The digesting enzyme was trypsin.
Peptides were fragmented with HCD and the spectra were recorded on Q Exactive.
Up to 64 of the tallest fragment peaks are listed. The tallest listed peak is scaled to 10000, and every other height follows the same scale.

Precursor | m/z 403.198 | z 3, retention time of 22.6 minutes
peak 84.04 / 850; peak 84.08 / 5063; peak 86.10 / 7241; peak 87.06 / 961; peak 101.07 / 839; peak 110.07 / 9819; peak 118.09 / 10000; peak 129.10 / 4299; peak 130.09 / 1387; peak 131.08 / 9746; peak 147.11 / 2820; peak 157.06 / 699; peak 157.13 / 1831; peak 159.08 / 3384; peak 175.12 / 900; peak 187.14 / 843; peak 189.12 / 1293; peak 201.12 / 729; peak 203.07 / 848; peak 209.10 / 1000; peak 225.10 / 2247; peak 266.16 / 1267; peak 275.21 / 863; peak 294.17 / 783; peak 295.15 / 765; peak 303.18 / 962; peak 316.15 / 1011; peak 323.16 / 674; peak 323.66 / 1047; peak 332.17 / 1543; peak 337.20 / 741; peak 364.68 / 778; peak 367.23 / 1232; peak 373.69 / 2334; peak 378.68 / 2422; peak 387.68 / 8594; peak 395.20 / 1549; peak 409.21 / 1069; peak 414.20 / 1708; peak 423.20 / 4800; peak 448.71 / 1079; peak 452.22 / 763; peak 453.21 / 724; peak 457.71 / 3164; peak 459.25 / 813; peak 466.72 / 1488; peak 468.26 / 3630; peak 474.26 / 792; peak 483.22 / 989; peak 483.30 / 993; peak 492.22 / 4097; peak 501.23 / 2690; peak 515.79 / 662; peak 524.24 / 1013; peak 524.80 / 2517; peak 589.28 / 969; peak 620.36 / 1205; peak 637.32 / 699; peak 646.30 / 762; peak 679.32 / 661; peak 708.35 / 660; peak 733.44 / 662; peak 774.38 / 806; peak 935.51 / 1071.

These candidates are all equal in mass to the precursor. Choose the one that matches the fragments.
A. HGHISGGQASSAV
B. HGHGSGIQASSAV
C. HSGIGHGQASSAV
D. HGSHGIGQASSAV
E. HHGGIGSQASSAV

Choice C (HSGIGHGQASSAV).

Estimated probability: 99%
Fragment matches: y1 118.09, y2 189.12, y8++ 378.68, b2 225.10, b4 395.20, b5 452.22, b6 589.28, b6++ 295.15, b7 646.30, b7++ 323.66, b8++ 387.68, b9++ 423.20, b10++ 466.72, b9-H2O++ 414.20, b10-H2O++ 457.71, b11-H2O++ 501.23, AS-CO internal 131.08, AS internal 159.08, immonium Q-NH3 84.04, immonium L/I 86.10, immonium Q 101.07, immonium H 110.07